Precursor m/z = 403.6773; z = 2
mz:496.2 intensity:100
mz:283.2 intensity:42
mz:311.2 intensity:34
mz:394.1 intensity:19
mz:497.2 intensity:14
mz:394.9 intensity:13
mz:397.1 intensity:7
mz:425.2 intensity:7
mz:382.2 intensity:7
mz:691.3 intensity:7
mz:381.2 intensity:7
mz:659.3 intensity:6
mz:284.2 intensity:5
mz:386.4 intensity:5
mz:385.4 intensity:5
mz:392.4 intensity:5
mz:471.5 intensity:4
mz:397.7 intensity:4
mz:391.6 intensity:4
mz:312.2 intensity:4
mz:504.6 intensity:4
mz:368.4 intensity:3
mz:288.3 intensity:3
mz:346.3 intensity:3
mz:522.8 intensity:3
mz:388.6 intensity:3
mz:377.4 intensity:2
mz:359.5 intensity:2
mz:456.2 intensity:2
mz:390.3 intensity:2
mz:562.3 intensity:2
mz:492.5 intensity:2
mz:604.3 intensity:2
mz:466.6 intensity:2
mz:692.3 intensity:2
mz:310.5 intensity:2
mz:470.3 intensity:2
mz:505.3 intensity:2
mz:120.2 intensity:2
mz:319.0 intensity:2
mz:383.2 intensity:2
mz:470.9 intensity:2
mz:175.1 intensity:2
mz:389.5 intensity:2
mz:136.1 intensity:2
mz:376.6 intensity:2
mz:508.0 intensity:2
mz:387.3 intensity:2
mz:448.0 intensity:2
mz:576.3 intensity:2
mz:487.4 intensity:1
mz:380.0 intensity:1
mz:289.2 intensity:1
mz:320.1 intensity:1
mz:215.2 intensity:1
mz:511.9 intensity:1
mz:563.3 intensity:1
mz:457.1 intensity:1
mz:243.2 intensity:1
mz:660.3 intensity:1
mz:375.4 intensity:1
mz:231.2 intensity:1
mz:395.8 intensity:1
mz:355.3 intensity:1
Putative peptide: FYAGHDP (0.99)
Bonds covered: 4 of 6 | Organism: Magallana gigas
Assigned peaks:
283.2  a2
311.2  b2
382.2  b3
383.2  b3 isotope
425.2  y4
496.2  y5
497.2  y5 isotope
659.3  y6
660.3  y6 isotope
691.3  b6
692.3  b6 isotope

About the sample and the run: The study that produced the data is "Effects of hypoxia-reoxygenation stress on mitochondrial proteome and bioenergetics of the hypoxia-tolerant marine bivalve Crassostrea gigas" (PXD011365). The sample under study is from Magallana gigas. The sample: material: gill mitochondria; extract: phosphoprotein-enriched mitochondrial proteins. Protease for the digest: trypsin. The fragment scans are low resolution (about ±0.5 m/z).